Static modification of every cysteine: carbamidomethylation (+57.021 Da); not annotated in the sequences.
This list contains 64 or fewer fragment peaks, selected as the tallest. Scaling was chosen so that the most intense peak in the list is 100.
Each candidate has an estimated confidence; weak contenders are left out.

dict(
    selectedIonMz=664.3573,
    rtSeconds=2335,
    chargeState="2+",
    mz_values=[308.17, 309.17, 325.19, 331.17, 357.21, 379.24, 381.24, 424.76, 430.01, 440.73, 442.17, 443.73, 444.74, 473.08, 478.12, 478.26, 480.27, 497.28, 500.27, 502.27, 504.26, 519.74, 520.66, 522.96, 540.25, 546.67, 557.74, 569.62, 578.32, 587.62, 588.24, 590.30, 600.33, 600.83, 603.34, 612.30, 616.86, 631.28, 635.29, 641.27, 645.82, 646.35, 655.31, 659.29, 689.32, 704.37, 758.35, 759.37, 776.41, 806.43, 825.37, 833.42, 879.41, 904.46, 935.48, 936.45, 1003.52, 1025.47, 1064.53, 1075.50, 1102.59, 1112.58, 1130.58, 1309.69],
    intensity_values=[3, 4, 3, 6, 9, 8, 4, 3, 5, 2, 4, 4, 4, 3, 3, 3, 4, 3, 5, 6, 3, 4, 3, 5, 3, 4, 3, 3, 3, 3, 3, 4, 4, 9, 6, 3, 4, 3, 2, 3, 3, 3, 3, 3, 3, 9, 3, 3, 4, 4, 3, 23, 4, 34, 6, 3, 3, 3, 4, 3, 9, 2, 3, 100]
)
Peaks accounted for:
904.46 y8
833.42 y7
357.21 y3-H2O
1102.59 y10
704.37 y6
935.48 b9-H2O
603.34 y5
502.27 y9²⁺
806.43 b8-H2O
1064.53 b10-H2O
600.33 y11²⁺
443.73 y8-H2O²⁺
936.45 b9-NH3
325.19 b3
478.26 b5-NH3
1003.52 y9
504.26 y4
Putative peptide: QPVVAETVEEVK
Probability: 99%
Other contenders: nothing close
Modified residues: none | Formula: C58H98N14O21 | Calculated mass: 1326.7031 Da | Explained intensity: 33% | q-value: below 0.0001 | Precursor neutral mass: 1326.700 Da

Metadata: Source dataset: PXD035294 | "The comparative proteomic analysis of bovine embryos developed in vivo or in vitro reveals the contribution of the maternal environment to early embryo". This sample is of Bos taurus origin. The protein sample was treated with trypsin for digestion. Data were collected on timsTOF.